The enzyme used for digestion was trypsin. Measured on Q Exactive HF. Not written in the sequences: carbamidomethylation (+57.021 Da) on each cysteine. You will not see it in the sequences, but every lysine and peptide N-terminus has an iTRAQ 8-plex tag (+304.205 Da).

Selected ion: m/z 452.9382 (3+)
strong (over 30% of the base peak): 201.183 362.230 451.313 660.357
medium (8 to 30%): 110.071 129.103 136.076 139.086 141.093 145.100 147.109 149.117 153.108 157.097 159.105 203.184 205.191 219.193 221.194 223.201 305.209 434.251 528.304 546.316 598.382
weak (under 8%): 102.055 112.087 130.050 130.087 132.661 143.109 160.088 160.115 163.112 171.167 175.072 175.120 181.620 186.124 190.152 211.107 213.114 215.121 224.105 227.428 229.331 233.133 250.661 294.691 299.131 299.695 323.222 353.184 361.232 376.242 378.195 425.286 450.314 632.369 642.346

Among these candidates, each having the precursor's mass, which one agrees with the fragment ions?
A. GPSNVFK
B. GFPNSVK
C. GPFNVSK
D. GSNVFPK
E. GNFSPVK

Select A (GPSNVFK). Matched b and y ions stand at 6 for A, 3 for B, 3 for C, 2 for D and 2 for E.

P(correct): 0.95
Peak labels:
- PSN internal, 299.131
- y2++, 299.695
- tag ion, 305.209
- b1, 362.230
- y1, 451.313
- b3-H2O, 528.304
- b3, 546.316
- y2, 598.382
- b4-H2O, 642.346
- b4, 660.357